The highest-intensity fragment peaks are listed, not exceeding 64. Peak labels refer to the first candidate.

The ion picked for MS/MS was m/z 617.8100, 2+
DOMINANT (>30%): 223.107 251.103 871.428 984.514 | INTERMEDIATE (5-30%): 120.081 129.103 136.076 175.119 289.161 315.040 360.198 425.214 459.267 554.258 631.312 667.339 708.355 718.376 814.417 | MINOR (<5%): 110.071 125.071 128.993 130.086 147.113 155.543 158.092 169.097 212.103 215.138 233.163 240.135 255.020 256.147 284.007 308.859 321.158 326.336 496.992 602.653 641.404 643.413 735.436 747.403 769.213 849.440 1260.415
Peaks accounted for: 175.119 (y1 +R) | 425.214 (y3 +SY) | 554.258 (y4 +E) | 667.339 (y5 +I) | 814.417 (y6 +F) | 871.428 (y7 +G) | 984.514 (y8 +I) | 251.103 (b2 +SY) | 158.092 (y1-NH3) | 321.158 (y2-NH3) | 223.107 (a2) | 120.081 (imm F) | 136.076 (imm Y)
Candidate peptides:
1) SYIGFIESYR: confident
Mods: none
Molecular formula: C58H83N13O17
Protein: Dipeptidyl peptidase 3 (DPP3, Q9NY33)
Taxon: Homo sapiens

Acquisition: This sample is of Homo sapiens origin. For these spectra the fragmentation method was HCD.